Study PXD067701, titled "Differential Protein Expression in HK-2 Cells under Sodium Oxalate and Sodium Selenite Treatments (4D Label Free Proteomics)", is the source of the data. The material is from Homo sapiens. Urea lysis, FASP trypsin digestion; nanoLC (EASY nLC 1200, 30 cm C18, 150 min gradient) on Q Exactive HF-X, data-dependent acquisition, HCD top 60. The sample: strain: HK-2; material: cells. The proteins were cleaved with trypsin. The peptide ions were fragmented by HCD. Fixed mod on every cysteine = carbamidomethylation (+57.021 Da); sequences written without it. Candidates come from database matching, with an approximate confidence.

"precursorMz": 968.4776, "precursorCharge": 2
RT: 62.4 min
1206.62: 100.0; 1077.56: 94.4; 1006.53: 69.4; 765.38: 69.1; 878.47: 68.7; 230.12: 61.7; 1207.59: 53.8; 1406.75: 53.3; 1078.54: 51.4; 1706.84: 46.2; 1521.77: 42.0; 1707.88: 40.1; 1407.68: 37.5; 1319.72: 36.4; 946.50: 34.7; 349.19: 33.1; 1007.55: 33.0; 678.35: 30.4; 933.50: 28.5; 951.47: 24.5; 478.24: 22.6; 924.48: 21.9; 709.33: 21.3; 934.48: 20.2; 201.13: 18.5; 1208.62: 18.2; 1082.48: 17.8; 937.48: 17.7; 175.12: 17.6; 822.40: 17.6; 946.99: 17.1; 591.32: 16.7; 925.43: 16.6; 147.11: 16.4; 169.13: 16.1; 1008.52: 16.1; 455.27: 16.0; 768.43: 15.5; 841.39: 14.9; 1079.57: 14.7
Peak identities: 175.12 y_1 +R, 349.19 y_3 +SS, 478.24 y_4 +E, 591.32 y_5 +L, 678.35 y_6 +S, 765.38 y_7 +S, 878.47 y_8 +L, 1006.53 y_9 +Q, 1077.56 y_10 +A, 1206.62 y_11 +E, 1319.72 y_12 +L, 1406.75 y_13 +S, 1521.77 y_14 +D, 1706.84 y_16 +GQ, 230.12 b_2 +TQ, 841.39 b_8-H2O, 201.13 int. SL
Proposed sequence: TQGQDSLEAQLSSLESSR, probability 90%
Elemental formula: C77H130N24O34
Bond coverage: 14 of 17
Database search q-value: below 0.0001
Neutral mass: 1934.941 Da